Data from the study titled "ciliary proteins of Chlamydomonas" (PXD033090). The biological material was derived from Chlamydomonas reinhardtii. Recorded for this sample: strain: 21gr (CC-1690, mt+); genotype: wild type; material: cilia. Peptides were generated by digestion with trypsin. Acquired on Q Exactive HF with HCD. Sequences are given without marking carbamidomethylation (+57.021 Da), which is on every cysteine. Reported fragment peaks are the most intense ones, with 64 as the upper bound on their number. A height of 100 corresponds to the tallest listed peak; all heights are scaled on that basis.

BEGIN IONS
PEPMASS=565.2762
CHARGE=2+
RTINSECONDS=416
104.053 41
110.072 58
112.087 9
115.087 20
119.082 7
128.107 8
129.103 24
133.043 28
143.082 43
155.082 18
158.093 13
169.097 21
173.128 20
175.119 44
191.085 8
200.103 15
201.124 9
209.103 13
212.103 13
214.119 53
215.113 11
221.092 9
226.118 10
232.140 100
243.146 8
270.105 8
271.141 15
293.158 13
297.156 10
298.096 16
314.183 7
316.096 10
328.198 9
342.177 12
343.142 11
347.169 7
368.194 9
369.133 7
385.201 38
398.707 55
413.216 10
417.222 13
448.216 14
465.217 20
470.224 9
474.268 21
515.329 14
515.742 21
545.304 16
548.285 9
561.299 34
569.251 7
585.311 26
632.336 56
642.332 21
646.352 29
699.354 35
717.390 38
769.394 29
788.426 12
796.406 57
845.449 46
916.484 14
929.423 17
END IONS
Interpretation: VTCHALTDGR
Conf.: 0.99
Modified residues: only the fixed ones; Calculated monoisotopic mass: 1128.5346 Da; Mass error: +2.9 ppm; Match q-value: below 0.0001; Taxon: Chlamydomonas reinhardtii; Neutral mass: 1128.538 Da
Assigned peaks: 110.072: H immonium, 112.087: R-NH3 immonium, 133.043: C(cam) immonium, 158.093: y1-NH3+, 173.128: a2+, 175.119: y1+, 201.124: b2+, 215.113: y2-NH3+, 232.140: y2+, 343.142: b3-H2O+, 347.169: y3+, 369.133: CHA internal, 385.201: y7++, 448.216: y4+, 465.217: y8++, 515.742: y9++, 561.299: y5+, 569.251: b5+, 632.336: y6+, 769.394: y7+, 929.423: y8+